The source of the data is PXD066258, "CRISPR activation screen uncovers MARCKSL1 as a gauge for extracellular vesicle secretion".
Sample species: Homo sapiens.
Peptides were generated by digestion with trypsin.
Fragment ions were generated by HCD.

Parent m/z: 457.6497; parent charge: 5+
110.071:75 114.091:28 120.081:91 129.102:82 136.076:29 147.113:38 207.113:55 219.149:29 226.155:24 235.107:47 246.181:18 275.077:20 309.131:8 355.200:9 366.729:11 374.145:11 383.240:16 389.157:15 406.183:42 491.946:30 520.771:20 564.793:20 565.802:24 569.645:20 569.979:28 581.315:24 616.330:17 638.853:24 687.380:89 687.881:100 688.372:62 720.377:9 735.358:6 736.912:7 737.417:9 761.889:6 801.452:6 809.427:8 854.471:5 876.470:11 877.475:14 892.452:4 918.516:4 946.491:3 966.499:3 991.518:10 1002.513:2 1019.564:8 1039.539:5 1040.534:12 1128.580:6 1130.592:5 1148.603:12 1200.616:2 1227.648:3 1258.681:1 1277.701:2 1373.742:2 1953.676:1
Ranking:
1) NGHVGISFVPKETGEHLVHVK (confidence 0.99)
Modifications: none | Formula: C103H162N30O29 | Mass error: -0.1 ppm | Bonds covered: 12 of 20 | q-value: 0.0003 | Source protein: Filamin-A (FLNA, P21333)
Peaks accounted for:
110.071 75 H immonium
114.091 28 unassigned
120.081 91 F immonium
129.102 82 y1-H2O
136.076 29 unassigned
147.113 38 y1
207.113 55 unassigned
219.149 29 unassigned
226.155 24 unassigned
235.107 47 unassigned
246.181 18 y2
275.077 20 unassigned
309.131 8 b3
355.200 9 int. PKE
366.729 11 y6++
374.145 11 unassigned
383.240 16 y3
389.157 15 unassigned
406.183 42 unassigned
491.946 30 unassigned
520.771 20 unassigned
564.793 20 unassigned
565.802 24 y10-H2O++
569.645 20 y15+++
569.979 28 y15+++ 13C
581.315 24 unassigned
616.330 17 unassigned
638.853 24 y11++
687.380 89 y12++
687.881 100 y12++ 13C
688.372 62 unassigned
720.377 9 unassigned
735.358 6 unassigned
736.912 7 y13++
737.417 9 y13++ 13C
761.889 6 unassigned
801.452 6 unassigned
809.427 8 unassigned
854.471 5 unassigned
876.470 11 unassigned
877.475 14 unassigned
892.452 4 unassigned
918.516 4 y8
946.491 3 unassigned
966.499 3 unassigned
991.518 10 unassigned
1002.513 2 unassigned
1019.564 8 y9
1039.539 5 unassigned
1040.534 12 unassigned
1128.580 6 unassigned
1130.592 5 y10-H2O
1148.603 12 y10
1200.616 2 unassigned
1227.648 3 unassigned
1258.681 1 y11-H2O
1277.701 2 unassigned
1373.742 2 y12
1953.676 1 unassigned